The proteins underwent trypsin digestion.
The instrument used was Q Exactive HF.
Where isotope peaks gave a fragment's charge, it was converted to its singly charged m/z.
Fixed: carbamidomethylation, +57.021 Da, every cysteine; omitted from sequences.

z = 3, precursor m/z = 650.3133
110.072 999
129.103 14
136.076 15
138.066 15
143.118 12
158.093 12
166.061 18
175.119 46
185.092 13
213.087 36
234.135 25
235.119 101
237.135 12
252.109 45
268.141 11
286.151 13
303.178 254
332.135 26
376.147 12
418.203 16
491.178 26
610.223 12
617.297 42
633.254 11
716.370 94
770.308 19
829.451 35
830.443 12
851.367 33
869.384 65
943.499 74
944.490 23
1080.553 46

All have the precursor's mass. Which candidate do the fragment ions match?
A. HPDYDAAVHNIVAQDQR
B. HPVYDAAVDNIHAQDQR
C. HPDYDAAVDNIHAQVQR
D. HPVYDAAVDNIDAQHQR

A

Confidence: very strong
What each peak is: y_1 = 175.119, y_2 = 303.178, y_3 = 418.203, y_5 = 617.297, y_6 = 716.370, y_7 = 829.451, y_8 = 943.499, y_9 = 1080.553, b_2 = 235.119, b_7 = 770.308, b_8 = 869.384, y_1-NH3 = 158.093, y_2-NH3 = 286.151, b_3-H2O = 332.135, b_5-H2O = 610.223, b_8-H2O = 851.367, PD-CO internal = 185.092, PD internal = 213.087, VH internal = 237.135, HN internal = 252.109, PDY internal = 376.147, PDYD internal = 491.178, PDYDAA internal = 633.254, imm(H) = 110.072, imm(Y) = 136.076